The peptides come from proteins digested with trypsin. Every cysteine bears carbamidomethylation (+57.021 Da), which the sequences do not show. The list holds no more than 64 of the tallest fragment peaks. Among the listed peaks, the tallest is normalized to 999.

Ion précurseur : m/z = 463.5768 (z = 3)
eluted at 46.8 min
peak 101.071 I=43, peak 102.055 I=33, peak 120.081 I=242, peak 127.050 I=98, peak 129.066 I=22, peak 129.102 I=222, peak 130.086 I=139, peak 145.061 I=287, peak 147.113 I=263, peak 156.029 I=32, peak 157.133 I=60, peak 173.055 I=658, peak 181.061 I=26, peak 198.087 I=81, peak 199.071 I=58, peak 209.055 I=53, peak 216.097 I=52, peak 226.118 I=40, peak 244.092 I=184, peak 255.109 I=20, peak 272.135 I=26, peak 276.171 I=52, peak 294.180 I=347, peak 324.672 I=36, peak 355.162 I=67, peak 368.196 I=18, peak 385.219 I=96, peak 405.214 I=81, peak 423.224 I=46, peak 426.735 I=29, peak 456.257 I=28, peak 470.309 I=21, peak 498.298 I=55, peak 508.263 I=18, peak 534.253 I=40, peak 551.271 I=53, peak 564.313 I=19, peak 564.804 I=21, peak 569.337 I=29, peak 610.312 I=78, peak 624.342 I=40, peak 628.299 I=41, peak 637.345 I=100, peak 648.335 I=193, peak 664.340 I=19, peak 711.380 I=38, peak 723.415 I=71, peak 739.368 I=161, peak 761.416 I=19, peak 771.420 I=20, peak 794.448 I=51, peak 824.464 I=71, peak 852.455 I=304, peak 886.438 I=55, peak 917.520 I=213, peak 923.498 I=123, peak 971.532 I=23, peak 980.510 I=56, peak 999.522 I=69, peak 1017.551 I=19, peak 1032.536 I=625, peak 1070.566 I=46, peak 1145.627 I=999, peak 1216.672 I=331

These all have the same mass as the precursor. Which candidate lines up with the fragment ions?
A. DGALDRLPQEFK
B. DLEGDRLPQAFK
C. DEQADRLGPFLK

DGALDRLPQEFK (A). Matching b and y ions: 14 for A, 3 for B and 2 for C.

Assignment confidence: 99%
Peak annotations:
ion	m/z
y1	147.11
y2	294.18
y3	423.22
y5	648.34
y5^2	324.67
y6	761.42
y7	917.52
y8	1032.54
y9	1145.63
y10	1216.67
y11^2	637.35
b2	173.06
b3	244.09
b6	628.30
y1-H2O	129.10
y1-NH3	130.09
y2-H2O	276.17
y3-H2O	405.21
y4-NH3	534.25
y8-NH3^2	508.26
y9-H2O^2	564.31
y9-NH3^2	564.80
a2	145.06
a3	216.10
internal GA	129.07
internal PQ	226.12
internal DR	272.14
internal PQE	355.16
internal LDR	385.22
internal ALDR	456.26
immonium Q	101.07
immonium E	102.06
immonium F	120.08